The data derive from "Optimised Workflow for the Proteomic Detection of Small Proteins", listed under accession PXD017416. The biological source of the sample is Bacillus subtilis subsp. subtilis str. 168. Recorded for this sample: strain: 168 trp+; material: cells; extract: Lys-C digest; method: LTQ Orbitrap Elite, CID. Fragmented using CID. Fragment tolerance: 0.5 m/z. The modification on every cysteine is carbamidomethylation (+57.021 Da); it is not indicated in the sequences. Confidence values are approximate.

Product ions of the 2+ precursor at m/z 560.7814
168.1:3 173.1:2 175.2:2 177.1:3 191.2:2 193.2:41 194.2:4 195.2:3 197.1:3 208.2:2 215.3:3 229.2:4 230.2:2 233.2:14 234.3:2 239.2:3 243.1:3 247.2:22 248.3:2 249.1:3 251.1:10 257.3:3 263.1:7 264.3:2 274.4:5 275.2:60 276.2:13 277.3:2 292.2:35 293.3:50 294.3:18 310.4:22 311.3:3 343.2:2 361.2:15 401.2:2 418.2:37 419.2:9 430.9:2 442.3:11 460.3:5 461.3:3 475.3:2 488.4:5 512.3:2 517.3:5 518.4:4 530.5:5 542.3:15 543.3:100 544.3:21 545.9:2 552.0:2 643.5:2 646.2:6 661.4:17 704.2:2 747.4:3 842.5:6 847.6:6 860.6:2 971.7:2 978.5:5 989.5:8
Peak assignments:
y4: 475.3
y6: 661.4
y8: 847.6
y9: 978.5
b3: 361.2
b4: 460.3
b5: 517.3
b6: 646.2
b7: 747.4
b9: 989.5
y2-H2O: 243.1
b3-H2O: 343.2
b4-H2O: 442.3
b8-H2O: 842.5
p-H2O²⁺: 552.0
Likeliest peptide: (carb)-VMSVGETIEL (confidence 35%)
Precursor neutral mass: 1119.548 Da